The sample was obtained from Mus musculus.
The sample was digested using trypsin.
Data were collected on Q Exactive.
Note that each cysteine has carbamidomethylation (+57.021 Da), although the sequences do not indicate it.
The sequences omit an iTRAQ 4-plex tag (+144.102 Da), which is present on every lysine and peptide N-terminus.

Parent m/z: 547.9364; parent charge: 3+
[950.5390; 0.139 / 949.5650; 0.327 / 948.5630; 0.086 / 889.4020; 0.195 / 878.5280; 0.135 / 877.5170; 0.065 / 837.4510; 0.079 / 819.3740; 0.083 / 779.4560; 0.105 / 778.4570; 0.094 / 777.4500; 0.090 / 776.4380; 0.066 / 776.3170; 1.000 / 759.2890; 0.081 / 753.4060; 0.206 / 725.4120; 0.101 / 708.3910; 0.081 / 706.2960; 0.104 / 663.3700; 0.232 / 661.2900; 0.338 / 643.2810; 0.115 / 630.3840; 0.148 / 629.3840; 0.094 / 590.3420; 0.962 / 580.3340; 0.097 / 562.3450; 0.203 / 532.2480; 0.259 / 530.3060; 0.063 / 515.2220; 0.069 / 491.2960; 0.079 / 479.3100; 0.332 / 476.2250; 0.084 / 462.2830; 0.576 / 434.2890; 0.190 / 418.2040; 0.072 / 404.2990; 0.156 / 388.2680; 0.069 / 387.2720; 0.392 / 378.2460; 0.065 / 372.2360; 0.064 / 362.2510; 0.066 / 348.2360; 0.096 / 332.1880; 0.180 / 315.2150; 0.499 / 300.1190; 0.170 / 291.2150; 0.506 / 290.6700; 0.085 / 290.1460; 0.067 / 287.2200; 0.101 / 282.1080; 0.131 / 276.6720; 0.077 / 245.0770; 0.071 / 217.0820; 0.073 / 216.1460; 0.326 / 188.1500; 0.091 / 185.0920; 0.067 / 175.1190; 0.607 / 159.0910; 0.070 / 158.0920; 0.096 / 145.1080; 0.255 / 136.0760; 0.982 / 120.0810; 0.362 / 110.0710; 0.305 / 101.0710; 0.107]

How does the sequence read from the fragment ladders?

The neutral mass of the precursor (m/z 547.9364, 3+) is 1640.787 Da.

Starting from water plus a proton (19.018), the y series reads from the C-terminus:
y1 175.1190: +156.1012 = R
y2 290.1460: +115.0270 = D
y3 418.2040: +128.0580 = Q
y4 532.2480: +114.0440 = N
y5 661.2900: +129.0420 = E
y6 776.3170: +115.0270 = D
y7 889.4020: +113.0850 = L/I
Beyond the last y ion, up to the whole peptide (MH+): 752.39 = unidentified residues

Start at 1.007 (a proton) and follow the b series from the N-terminus:
b1 216.1460: +215.1387 = A with the terminal +144.10
b2 315.2150: +99.0690 = V
b3 462.2830: +147.0680 = F
b4 590.3420: +128.0590 = Q
b5 753.4060: +163.0640 = Y

The peptide that matches is AVFQYIDENQDR, with a calculated mass of 1640.792 Da. The masses do not tell L from I, so that choice is not read from the ladders.

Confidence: 99%
Explained peaks:
ion	m/z
imm Q	101.0710
imm F	120.0810
imm Y	136.0760
whole tag	145.1080
y1-NH3	158.0920
y1	175.1190
a1	188.1500
b1	216.1460
DE-CO internal	217.0820
DE internal	245.0770
a2	287.2200
y2	290.1460
b2	315.2150
y3	418.2040
a3	434.2890
b3	462.2830
y11+++	476.2250
y4-NH3	515.2220
y4	532.2480
a4	562.3450
b4	590.3420
y5-H2O	643.2810
y5	661.2900
a5	725.4120
b5	753.4060
y6-NH3	759.2890
y6	776.3170
y7	889.4020